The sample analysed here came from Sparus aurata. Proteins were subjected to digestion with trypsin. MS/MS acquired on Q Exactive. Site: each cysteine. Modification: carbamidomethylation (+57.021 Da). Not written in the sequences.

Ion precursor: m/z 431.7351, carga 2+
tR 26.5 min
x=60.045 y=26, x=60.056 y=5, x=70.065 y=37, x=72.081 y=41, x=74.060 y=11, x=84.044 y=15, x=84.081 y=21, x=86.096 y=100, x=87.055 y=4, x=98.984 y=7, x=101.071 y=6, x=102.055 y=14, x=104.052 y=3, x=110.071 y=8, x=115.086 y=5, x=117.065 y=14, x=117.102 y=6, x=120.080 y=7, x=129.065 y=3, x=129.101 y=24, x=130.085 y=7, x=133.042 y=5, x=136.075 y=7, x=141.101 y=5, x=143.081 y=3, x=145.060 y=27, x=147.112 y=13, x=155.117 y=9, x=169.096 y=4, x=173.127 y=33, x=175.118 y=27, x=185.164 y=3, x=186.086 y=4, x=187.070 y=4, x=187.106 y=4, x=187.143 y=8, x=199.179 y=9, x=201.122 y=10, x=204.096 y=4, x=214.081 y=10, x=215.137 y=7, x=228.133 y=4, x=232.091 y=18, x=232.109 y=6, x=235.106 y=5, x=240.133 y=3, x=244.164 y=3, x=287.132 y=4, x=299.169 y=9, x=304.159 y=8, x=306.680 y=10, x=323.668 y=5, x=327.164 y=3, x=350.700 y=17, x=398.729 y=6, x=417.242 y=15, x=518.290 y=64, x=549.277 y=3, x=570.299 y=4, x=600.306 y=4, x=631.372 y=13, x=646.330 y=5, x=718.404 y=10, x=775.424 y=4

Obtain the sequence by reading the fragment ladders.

For precursor m/z 431.7351 and charge 2+: neutral mass 861.456 Da.

With water plus a proton (19.018) as the starting point, the y ladder from the C-terminus reads:
y1 175.118: +156.100 = R
y2 304.159: +129.041 = E
y3 417.242: +113.083 = L/I
y4 518.290: +101.048 = T
y5 631.372: +113.082 = L/I
y6 718.404: +87.032 = S
y7 775.424: +57.020 = G
From: last y ion; to: whole peptide (MH+); difference: 87.04 = S

b ladder as read from the N-terminus, with a proton (1.007) as the base:
b2 145.060: +144.053 = maybe G + S; order not shown
b3 232.091: +87.031 = S

For the matched peptide, SGSITIER, the calculated mass is 861.456 Da. These steps cannot tell L from I.

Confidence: 99%
Peaks accounted for: 175.118 [y(1)], 304.159 [y(2)], 417.242 [y(3)], 518.290 [y(4)], 631.372 [y(5)], 718.404 [y(6)], 775.424 [y(7)], 145.060 [b(2)], 232.091 [b(3)], 287.132 [y(2)-NH3], 350.700 [y(6)-H2O²⁺], 214.081 [b(3)-H2O], 327.164 [b(4)-H2O], 60.045 [a(1)], 117.065 [a(2)], 204.096 [a(3)], 173.127 [int. SI-CO], 187.143 [int. IT-CO], 201.122 [int. SI], 215.137 [int. IT], 74.060 [immonium T], 84.044 [immonium E-H2O], 86.096 [immonium L/I], 102.055 [immonium E]